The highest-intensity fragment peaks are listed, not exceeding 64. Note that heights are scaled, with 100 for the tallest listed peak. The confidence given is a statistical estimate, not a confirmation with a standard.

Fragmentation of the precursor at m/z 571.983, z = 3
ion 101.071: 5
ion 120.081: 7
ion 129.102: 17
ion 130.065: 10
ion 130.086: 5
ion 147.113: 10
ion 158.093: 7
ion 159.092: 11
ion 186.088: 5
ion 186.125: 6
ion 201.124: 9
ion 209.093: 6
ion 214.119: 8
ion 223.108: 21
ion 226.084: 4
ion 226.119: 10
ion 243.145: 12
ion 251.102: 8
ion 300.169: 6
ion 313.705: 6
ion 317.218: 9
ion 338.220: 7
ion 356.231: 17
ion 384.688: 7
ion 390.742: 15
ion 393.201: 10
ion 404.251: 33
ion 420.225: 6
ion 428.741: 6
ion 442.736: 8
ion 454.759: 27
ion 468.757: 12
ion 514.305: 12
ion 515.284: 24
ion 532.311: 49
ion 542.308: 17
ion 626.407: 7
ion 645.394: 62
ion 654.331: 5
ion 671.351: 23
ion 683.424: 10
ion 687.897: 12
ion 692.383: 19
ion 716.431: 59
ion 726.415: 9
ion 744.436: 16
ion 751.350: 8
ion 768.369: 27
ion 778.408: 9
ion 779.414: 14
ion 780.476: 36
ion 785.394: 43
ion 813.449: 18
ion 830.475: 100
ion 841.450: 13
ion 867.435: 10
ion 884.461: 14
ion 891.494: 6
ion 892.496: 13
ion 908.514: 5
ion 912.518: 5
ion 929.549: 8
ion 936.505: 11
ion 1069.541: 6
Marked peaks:
101.071: Q immonium
129.102: y1-H2O
130.086: y1-NH3
147.113: y1
158.093: int. NA-CO
159.092: W immonium
186.088: int. NA
186.125: int. NV-CO
214.119: int. NV
226.119: b2-NH3
243.145: b2
300.169: int. LW
317.218: y3
338.220: b3-H2O
356.231: b3
384.688: b6-NH3 2+
393.201: b6 2+
404.251: y4
442.736: b7 2+
515.284: y5-NH3
532.311: y5
542.308: b4
645.394: y6
654.331: b5-NH3
671.351: b5
716.431: y7
768.369: b6-NH3
785.394: b6
813.449: y8-NH3
830.475: y8
867.435: b7-NH3
884.461: b7
912.518: y9-NH3
929.549: y9
1069.541: b9
Peptide: NKLWENVNALQSGLK (almost certain)
Mods: none
Theoretical neutral mass: 1712.9210 Da
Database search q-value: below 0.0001
Source protein: 8-amino-7-oxononanoate synthase (Celly_2722, F0RAH6)
Precursor neutral mass: 1712.927 Da
Residues the ladder does not order: N1-K2, G13-L14

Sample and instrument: Species listed for the study: Cellulophaga lytica and Pseudosulfitobacter pseudonitzschiae. Recorded for this sample: material: cells from agar colonies; medium: RMAR agar (1.2% agar). Digestion was done with trypsin. The instrument in this experiment was Orbitrap Exploris 480; ions were fragmented by HCD.